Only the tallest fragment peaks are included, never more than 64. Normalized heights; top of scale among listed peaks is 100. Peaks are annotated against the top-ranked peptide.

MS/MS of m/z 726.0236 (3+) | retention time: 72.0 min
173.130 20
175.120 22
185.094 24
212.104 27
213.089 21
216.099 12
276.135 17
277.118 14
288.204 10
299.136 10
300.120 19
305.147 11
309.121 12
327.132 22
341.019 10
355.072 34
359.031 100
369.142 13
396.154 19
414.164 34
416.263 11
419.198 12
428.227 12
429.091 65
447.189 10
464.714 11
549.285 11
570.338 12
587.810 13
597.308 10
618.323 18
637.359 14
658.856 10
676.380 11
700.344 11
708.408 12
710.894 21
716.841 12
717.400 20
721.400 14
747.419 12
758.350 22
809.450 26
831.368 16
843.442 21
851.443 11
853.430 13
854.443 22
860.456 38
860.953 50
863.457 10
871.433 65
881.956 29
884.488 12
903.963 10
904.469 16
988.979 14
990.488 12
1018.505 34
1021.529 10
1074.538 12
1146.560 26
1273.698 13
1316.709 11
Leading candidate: no reliable match

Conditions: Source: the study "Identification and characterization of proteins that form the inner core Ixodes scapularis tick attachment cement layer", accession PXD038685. Species in the dataset: Ixodes scapularis and Oryctolagus cuniculus. The sample: extract: urea protein extract, trypsin digest. The digesting enzyme was trypsin. What were the spectra measured on? Q Exactive HF.